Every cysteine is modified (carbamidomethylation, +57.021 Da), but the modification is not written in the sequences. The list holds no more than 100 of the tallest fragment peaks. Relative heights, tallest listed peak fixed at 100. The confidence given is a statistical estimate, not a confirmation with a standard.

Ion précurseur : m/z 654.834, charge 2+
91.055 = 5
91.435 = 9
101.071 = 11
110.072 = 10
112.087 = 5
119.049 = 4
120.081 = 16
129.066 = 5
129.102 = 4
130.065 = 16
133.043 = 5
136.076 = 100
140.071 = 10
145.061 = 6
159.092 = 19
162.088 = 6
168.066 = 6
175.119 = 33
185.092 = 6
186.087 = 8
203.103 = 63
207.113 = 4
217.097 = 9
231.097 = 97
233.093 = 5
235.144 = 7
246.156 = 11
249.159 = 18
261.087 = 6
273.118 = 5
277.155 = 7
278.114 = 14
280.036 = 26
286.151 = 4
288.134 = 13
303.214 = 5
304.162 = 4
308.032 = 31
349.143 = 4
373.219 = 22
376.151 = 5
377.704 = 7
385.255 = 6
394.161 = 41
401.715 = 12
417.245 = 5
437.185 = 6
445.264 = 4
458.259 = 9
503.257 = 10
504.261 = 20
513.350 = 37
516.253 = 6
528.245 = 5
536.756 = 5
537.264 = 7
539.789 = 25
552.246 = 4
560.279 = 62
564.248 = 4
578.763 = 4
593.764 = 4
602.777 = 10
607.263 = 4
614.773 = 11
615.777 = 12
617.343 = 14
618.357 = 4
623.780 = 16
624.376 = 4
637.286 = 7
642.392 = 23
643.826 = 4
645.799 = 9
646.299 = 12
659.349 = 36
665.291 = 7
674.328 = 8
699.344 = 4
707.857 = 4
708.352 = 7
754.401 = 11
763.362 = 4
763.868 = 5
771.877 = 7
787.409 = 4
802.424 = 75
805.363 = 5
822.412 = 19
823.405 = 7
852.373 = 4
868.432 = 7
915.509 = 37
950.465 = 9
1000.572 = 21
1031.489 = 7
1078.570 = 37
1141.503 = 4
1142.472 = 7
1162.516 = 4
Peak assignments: y2 = 303.21; y4 = 513.35; y5 = 642.39; y6 = 802.42; y6++ = 401.72; y7 = 915.51; y7++ = 458.26; y8 = 1078.57; y8++ = 539.79; b2 = 231.10; b3 = 394.16; y1-H2O = 129.10; y5-H2O = 624.38; b3-H2O = 376.15; a2 = 203.10; internal YL-CO = 249.16; internal YL = 277.16; internal YLC = 437.19; imm R-NH3 = 112.09; imm C(cam) = 133.04; imm Y = 136.08
Potential peptides:
1. TEYLCEPLRK (99%)
Modified residues: only the fixed ones | Bond coverage: 6 of 9 | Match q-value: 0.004 | Termini: one end was not made by the enzyme

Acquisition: Organism: Mus musculus. Sample details: strain: B16F10; material: cells; genotype: stable expression of TurboID-MFN2; extract: streptavidin pull-down of biotinylated proteins. Protein digestion was performed with trypsin. The fragmentation method was HCD, and the measurements were made on Q Exactive.